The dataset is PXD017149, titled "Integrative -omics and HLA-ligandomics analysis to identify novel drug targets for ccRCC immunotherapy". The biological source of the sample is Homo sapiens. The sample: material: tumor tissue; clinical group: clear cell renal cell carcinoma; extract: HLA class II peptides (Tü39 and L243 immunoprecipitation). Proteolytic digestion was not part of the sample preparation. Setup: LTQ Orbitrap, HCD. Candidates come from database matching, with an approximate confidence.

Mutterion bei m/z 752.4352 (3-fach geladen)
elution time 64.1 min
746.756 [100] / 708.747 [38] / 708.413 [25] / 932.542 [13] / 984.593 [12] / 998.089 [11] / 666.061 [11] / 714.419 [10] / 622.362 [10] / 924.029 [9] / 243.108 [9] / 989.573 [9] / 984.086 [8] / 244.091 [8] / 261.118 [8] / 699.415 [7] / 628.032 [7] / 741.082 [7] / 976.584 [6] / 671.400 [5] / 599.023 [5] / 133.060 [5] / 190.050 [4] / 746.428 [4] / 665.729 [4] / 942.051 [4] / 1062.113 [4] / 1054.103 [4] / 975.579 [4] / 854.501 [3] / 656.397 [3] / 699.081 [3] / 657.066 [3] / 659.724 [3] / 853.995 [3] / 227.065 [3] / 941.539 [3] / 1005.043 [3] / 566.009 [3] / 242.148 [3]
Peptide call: IVGGRKARPRQFPFLASIQN (prob. 60%)
Labelled peaks: 133.060 y1, 242.148 int(IQ), 243.108 y2-H2O, 244.091 y2-NH3, 261.118 y2, 746.428 prec-H2O³⁺, 746.756 prec-NH3³⁺, 853.995 b15-NH3²⁺, 854.501 b15-NH3²⁺ M+1, 932.542 b17-H2O²⁺, 941.539 b17²⁺, 942.051 b17²⁺ M+1, 989.573 b18-NH3²⁺, 998.089 b18²⁺, 1062.113 b19²⁺